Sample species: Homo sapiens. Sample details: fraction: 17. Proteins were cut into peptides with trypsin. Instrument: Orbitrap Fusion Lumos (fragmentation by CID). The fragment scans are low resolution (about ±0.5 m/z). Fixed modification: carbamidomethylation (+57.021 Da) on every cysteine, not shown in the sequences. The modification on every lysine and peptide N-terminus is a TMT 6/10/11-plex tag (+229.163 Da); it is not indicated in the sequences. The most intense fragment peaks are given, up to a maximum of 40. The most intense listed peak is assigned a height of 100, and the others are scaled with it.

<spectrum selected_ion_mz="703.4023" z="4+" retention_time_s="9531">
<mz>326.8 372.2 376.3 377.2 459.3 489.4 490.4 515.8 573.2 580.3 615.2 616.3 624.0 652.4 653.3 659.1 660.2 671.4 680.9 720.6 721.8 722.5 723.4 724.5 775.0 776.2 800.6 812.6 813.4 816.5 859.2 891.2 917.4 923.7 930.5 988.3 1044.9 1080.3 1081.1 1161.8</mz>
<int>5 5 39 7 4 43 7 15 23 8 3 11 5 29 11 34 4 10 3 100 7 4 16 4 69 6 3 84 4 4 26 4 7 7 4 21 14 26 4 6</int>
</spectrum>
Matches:
1. ADLEMQIESLKEELAYLK	99%
Mods: only the fixed ones | Matched intensity: 44% | Observed mass: 2809.580 Da | Residues the ladder does not order: A1-Q6, E8-S9, L10-K11
Fragment assignments: 489.4 y(2) | 376.3 y(1) | 652.4 y(3) | 1080.3 b(15)^2+ | 859.2 b(11)^2+ | 988.3 b(13)^2+ | 723.4 y(4) | 515.8 b(7)^2+ | 1044.9 b(14)^2+ | 653.3 y(3) iso1 | 671.4 b(10)-18^2+ | 377.2 y(1) iso1 | 923.7 b(12)^2+ | 917.4 b(6) | 490.4 y(2) iso1 | 1161.8 b(16)^2+ | 326.8 y(3)^2+ | 624.0 b(9)^2+ | 891.2 y(11)^2+ | 724.5 y(4) iso1